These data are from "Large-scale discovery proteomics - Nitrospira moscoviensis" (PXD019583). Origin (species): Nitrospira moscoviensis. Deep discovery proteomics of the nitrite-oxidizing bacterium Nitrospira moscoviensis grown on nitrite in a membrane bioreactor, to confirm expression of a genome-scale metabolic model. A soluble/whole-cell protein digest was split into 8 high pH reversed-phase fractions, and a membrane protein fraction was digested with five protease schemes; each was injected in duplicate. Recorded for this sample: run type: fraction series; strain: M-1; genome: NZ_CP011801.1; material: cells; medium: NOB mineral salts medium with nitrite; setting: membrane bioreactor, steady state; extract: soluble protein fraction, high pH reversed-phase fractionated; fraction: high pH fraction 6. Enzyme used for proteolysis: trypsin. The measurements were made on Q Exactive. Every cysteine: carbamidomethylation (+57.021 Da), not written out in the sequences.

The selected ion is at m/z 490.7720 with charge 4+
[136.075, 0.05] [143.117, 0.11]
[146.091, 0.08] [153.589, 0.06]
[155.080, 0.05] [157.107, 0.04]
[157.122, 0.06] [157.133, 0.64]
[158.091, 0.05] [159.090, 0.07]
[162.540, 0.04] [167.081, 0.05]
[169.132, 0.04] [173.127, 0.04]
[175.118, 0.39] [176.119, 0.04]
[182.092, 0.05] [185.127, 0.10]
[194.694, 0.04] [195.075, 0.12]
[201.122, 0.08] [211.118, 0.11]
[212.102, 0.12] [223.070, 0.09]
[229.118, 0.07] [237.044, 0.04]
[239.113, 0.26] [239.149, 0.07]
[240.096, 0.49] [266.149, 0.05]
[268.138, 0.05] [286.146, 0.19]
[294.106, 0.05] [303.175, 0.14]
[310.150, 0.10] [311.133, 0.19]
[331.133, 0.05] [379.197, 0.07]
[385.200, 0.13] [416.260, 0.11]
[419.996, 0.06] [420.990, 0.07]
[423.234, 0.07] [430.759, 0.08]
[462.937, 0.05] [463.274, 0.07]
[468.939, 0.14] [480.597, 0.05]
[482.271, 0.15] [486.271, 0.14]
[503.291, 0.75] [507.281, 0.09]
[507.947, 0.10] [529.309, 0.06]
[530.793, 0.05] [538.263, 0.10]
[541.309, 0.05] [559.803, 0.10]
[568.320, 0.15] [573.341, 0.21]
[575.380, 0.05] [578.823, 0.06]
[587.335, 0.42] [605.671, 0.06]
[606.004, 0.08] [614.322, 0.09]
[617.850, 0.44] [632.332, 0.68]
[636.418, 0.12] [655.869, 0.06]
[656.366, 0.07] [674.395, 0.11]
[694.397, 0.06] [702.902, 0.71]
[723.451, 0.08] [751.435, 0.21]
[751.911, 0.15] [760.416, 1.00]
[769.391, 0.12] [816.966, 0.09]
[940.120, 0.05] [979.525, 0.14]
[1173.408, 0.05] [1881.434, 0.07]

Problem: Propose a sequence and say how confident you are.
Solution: QQAIDGLVRPLHESLQR
ID confidence: almost certain, 99%

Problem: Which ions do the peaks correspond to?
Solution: y1-H2O 157.107; internal-AI-CO 157.133; y1-NH3 158.091; internal-SL-CO 173.127; y1 175.118; y1 M+1 176.119; internal-AI 185.127; internal-SL 201.122; internal-ID 229.118; b2-H2O 239.113; b2-NH3 240.096; y2-NH3 286.146; y2 303.175; b3-H2O 310.150; b3-NH3 311.133; y6++ 385.200; y3 416.260; b4-H2O 423.234; y12+++ 468.939; b9-H2O++ 482.271; prec-H2O++++ 486.271; y4 503.291; y13+++ 507.281; b10-H2O++ 530.793; b5-H2O 538.263; y9-NH3++ 559.803; y9++ 568.320; b11-H2O++ 587.335; y5-H2O 614.322; y10++ 617.850; y5 632.332; b12-H2O++ 655.869; b12-NH3++ 656.366; y11++ 674.395; y12-NH3++ 694.397; y12++ 702.902; y13-NH3++ 751.911; y13++ 760.416; y6 769.391; y14++ 816.966; y8 979.525

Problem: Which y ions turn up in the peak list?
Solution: y1, y2, y3, y4, y5, y6, y8, y9, y10, y11, y12, y13 and y14.

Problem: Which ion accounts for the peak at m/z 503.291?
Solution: The ion y4 accounts for m/z 503.291: the last 4 residues (SLQR), charge 1+.

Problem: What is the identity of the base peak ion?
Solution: m/z 760.416, ion y13++, the last 13 residues (DGLVRPLHESLQR), charge 2+.